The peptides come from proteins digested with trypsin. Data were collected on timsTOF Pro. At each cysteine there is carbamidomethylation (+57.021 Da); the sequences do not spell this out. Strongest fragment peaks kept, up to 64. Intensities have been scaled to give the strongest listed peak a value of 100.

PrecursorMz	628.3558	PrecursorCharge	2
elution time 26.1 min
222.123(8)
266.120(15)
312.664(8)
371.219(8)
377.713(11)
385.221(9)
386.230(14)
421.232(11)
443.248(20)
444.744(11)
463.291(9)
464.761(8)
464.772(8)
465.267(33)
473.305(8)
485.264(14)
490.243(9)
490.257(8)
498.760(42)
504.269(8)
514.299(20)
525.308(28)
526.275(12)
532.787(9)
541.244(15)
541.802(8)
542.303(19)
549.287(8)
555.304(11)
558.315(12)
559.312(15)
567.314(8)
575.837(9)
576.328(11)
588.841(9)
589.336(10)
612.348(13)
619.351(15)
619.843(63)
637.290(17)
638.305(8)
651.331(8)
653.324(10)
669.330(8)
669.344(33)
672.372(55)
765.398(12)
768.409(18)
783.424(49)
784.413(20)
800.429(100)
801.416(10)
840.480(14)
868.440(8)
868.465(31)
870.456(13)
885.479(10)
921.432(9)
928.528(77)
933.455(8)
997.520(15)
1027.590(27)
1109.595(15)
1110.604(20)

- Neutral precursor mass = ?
  1254.697 Da, calculated as (m/z − 1.00728) × 2.

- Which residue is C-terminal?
  Lysine (K).

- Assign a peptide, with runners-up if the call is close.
  DLVKQFHQIK (secure, 99%)

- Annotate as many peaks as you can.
  525.31 y4+, 672.37 y5+, 800.43 y6+, 928.53 y7+, 464.77 y7++, 1027.59 y8+, 514.30 y8++, 868.47 b7+, 498.76 b8++, 1109.60 b9+, 555.30 b9++, 371.22 y3-NH3+, 490.24 b8-NH3++, 619.35 precursor-H2O++, 619.84 precursor-NH3++, 266.12 HQ internal, 541.24 QFHQ internal, 1110.60 b9+ isotope

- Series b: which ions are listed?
  b7, b8 and b9.